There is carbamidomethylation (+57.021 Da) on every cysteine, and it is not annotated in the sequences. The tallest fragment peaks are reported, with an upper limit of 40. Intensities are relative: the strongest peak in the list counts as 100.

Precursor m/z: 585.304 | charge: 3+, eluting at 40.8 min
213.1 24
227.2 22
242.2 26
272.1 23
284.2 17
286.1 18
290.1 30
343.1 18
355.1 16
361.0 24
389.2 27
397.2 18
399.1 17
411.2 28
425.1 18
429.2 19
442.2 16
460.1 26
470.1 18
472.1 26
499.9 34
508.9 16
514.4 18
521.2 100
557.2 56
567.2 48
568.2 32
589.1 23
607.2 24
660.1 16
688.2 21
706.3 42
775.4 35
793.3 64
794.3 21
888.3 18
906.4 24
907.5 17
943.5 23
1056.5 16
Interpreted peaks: 706.3 y8; 793.3 y9 +S; 397.2 y9++; 906.4 y10 +L; 290.1 b3 +SSD; 389.2 b4 +V; 460.1 b5 +A; 607.2 b6 +F; 272.1 b3-H2O; 442.2 b5-H2O; 794.3 y9 isotope; 907.5 y10 isotope
Putative peptide: SSDVAFLQLSGGSTGLSK
Assignment confidence: very likely
Modified residues: none
Calculated monoisotopic mass: 1752.8894 Da
Intensity explained: 31%
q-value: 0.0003
From protein: 2,3-dihydroxybenzoate-AMP ligase (dhbE, P40871)
Position in protein: 181-198
Taxon: Bacillus subtilis

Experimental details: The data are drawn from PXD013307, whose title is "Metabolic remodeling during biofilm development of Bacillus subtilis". Source species: Bacillus subtilis subsp. subtilis NCIB 3610 = ATCC 6051 = DSM 10. Recorded for this sample: strain: NCIB 3610; material: pellicle biofilm cells; time: 28 h. Protease: trypsin. Method used for fragmentation: HCD. Fragment masses are of low resolution, good to about 0.5 m/z.